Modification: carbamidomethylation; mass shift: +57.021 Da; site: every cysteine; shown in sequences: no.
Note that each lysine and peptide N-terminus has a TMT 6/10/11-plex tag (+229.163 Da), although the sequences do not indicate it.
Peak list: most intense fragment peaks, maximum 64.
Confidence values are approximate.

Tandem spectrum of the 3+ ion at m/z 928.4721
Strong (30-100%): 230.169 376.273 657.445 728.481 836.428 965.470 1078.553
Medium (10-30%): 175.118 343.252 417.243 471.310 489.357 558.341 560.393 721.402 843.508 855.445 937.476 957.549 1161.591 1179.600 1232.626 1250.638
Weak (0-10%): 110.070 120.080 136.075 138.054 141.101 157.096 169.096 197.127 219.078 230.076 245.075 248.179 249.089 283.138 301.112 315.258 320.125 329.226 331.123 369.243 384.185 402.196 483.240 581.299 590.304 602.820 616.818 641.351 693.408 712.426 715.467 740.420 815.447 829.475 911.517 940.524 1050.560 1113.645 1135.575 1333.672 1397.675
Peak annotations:
m/z 376.273: y1
m/z 489.357: y2
m/z 560.393: y3
m/z 657.445: y4
m/z 329.226: y4++
m/z 728.481: y5
m/z 843.508: y6
m/z 957.549: y7
m/z 1113.645: y9
m/z 343.252: b1
m/z 471.310: b2
m/z 558.341: b3
m/z 721.402: b4
m/z 836.428: b5
m/z 965.470: b6
m/z 1078.553: b7
m/z 1179.600: b8
m/z 1250.638: b9
m/z 1397.675: b10
m/z 940.524: y7-NH3
m/z 1161.591: b8-H2O
m/z 1232.626: b9-H2O
m/z 1333.672: b10-CH4SO
m/z 315.258: a1
m/z 693.408: a4
m/z 937.476: a6
m/z 1050.560: a7
m/z 141.101: AP-CO internal
m/z 157.096: GV internal
m/z 169.096: AP internal
m/z 219.078: AM(ox) internal
m/z 230.076: ND internal
m/z 245.075: DE internal
m/z 249.089: M(ox)T internal
m/z 301.112: NDA internal
m/z 320.125: TAM(ox) internal
m/z 331.123: TGDG internal
m/z 136.075: imm Y
m/z 230.169: intact tag
Candidate peptides: {"LQSYDEITAM(ox)TGDGVNDAPALK": "very high"}
Mods: oxidation on M10
Monoisotopic mass: 2782.4101 Da
Mass error: -5.6 ppm
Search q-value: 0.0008
Cleavage: one end was not made by the enzyme
Order not shown by the fragments: T11-D13, G14-V15

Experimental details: Cleavage enzyme: trypsin. Fragmentation: HCD.